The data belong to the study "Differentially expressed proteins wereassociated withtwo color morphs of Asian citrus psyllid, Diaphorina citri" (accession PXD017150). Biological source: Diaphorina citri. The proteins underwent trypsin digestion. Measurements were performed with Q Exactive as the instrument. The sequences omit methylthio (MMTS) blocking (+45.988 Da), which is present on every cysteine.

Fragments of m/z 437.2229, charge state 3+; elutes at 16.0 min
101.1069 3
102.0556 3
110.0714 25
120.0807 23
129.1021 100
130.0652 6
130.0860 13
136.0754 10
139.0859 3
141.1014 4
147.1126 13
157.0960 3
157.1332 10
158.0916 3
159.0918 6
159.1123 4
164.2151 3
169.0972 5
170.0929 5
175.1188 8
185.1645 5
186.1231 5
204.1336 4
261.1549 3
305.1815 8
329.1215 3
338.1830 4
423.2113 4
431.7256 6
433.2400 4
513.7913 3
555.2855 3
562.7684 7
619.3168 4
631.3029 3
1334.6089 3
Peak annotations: 147.11 y1 | 204.13 y2 | 305.18 y3 | 433.24 y4 | 619.32 y5 | 431.73 y7^2 | 562.77 y9^2 | 186.12 b2 | 129.10 y1-18 | 130.09 y1-17 | 423.21 y7-17^2 | 169.10 b2-17 | 158.09 b3-18^2 | 101.11 immonium K | 120.08 immonium F | 159.09 immonium W
Best hit: GKFDKDWQTGK
Probability correct: 99%
Monoisotopic mass: 1308.6463 Da; Explained intensity: 65%; Backbone bonds with an ion: 7 of 10; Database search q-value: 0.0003; Protein: LOW QUALITY PROTEIN: twitchin-like (LOC103512392, A0A3Q0IZK0); Protein's organism: Diaphorina citri; Precursor neutral mass: 1308.647 Da; Order not shown by the fragments: G1-K2, F3-D4, K5-D6